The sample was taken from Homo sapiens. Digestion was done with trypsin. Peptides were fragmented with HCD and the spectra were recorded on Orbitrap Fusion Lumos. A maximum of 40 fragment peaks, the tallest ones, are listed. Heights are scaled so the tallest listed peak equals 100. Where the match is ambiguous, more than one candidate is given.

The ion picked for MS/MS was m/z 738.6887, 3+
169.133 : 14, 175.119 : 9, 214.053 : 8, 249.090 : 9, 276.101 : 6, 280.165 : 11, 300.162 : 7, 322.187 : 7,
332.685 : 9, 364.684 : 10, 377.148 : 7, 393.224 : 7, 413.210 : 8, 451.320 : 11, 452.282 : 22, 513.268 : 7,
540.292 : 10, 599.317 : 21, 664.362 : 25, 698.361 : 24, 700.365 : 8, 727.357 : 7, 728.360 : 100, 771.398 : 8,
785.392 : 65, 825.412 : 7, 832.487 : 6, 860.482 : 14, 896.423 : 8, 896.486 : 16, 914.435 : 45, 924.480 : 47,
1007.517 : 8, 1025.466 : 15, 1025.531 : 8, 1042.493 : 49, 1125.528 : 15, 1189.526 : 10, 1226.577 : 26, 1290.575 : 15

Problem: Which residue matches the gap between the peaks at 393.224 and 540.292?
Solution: The spacing of 147.068 matches phenylalanine (F), whose residue mass is 147.068.

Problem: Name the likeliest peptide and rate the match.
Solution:
1. (tmtpro)-FM(ox)EPVTM(ox)QESGTFAFR - very high

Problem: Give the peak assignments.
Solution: 175.119 y1 | 249.090 internal TM(ox) | 276.101 internal M(ox)Q | 322.187 y2 | 377.148 internal TM(ox)Q | 393.224 y3 | 452.282 b1 | 540.292 y4 | 599.317 b2 | 664.362 b3-CH4SO | 698.361 y6 | 700.365 a3 | 728.360 b3 | 785.392 y7 | 825.412 b4 | 860.482 b5-CH4SO | 896.423 y8-H2O | 896.486 a5 | 914.435 y8 | 924.480 b5 | 1007.517 b6-H2O | 1025.466 y9-NH3 | 1025.531 b6 | 1042.493 y9 | 1125.528 y10-CH4SO | 1189.526 y10 | 1226.577 y11-CH4SO | 1290.575 y11

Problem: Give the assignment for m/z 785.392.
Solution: The ion observed at m/z 785.392 is y7. It represents the last 7 residues (SGTFAFR), charge 1+.